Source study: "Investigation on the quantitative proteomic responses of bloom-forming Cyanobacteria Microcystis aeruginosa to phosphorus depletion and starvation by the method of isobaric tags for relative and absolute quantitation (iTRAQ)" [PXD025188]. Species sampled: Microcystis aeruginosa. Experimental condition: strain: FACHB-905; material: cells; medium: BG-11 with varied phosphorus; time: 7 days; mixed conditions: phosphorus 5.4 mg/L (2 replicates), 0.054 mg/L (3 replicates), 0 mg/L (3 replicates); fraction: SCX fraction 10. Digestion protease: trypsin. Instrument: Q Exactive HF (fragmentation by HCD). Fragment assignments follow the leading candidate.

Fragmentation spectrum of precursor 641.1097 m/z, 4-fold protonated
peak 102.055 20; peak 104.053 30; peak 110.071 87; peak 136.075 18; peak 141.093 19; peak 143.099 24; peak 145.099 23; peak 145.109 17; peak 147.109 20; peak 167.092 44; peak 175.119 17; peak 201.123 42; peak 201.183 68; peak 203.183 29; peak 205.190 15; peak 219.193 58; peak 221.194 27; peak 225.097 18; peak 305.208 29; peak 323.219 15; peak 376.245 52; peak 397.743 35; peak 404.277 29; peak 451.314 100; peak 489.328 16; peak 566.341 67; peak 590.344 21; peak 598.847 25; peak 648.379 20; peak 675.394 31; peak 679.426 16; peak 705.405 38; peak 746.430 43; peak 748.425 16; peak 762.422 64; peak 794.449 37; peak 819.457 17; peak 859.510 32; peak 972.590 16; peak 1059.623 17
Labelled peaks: 451.314 (y1); 566.341 (y2); 679.426 (y3); 794.449 (y4); 376.245 (b1); 489.328 (b2); 675.394 (b4); 746.430 (b5); 859.510 (b6); 972.590 (b7); 1059.623 (b8); 598.847 (b9++); 648.379 (b10++); 705.405 (b11++); 762.422 (b12++); 201.123 (int IS); 225.097 (int SH); 102.055 (immonium E); 104.053 (immonium M); 110.071 (immonium H); 305.208 (cleaved tag)
Likeliest peptide: (+304.21)-ALGEALISHVNNLMDLDK(+304.21)
Confidence in the match: near certain
Also possible: nothing close
Explained intensity: 61%
Bond coverage: 15 of 17
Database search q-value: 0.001
Organism: Microcystis aeruginosa
Measured neutral mass: 2560.410 Da
Residues whose order the peaks leave open: G3-E4, L13-M14